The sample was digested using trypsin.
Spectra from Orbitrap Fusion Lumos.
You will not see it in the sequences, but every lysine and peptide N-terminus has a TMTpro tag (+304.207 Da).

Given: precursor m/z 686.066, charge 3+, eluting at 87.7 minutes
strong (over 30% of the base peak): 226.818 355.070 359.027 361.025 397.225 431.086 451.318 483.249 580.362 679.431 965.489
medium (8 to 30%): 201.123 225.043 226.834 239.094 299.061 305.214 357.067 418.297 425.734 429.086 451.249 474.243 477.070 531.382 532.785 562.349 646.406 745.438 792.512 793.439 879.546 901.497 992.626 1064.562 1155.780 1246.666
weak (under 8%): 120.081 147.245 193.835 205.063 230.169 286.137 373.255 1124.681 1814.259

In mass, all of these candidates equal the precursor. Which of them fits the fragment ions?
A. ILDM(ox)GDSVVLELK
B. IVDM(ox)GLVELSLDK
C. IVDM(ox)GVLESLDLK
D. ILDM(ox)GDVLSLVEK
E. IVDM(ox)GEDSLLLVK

Option D: ILDM(ox)GDVLSLVEK.

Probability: 99%
Labelled peaks:
201.123	int. LS
205.063	int. M(ox)G
305.214	intact tag
418.297	b1
451.318	y1
531.382	b2
562.349	y2-H2O
580.362	y2
646.406	b3
679.431	y3
792.512	y4
793.439	b4
879.546	y5
901.497	b6-CH4SO
965.489	b6
992.626	y6
1064.562	b7
1246.666	b9-H2O